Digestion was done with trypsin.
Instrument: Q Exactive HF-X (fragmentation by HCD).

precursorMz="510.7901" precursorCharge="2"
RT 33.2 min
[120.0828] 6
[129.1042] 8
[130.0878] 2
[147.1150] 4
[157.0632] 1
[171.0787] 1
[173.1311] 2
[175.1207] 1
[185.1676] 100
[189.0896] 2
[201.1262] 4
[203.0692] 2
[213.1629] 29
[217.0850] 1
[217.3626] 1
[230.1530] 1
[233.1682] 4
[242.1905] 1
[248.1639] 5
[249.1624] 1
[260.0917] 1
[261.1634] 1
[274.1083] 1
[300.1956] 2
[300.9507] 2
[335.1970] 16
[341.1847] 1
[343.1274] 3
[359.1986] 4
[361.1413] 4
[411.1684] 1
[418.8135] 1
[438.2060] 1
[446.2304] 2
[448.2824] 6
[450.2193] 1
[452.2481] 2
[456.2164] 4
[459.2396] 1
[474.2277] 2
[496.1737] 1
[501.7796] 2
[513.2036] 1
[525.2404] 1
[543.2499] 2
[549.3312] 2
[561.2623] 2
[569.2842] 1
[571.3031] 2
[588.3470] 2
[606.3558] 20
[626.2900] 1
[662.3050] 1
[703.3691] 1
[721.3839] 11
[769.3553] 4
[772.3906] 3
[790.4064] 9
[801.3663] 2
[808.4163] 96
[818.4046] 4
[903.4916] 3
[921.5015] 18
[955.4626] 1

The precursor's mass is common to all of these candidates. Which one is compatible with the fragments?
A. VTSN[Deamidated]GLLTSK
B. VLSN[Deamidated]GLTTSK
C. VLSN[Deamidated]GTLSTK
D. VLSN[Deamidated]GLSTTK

C; VLSN[Deamidated]GTLSTK.

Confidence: near certain
Marked peaks: y(1) 147.1150, y(2) 248.1639, y(3) 335.1970, y(4) 448.2824, y(5) 549.3312, y(6) 606.3558, y(7) 721.3839, y(8) 808.4163, y(9) 921.5015, b(2) 213.1629, b(3) 300.1956, y(1)-H2O 129.1042, y(1)-NH3 130.0878, y(2)-H2O 230.1530, y(6)-H2O 588.3470, y(7)-H2O 703.3691, y(8)-H2O 790.4064, y(9)-H2O 903.4916, y(9)-H2O++ 452.2481, a(2) 185.1676, precursor-H2O++ 501.7796, internal ST-H2O 171.0787, internal LS-CO 173.1311, internal ST 189.0896, internal LS 201.1262, internal SN[Deamidated] 203.0692, internal SN[Deamidated]G 260.0917, internal N[Deamidated]GT 274.1083, internal GTLS 359.1986, internal SN[Deamidated]GT 361.1413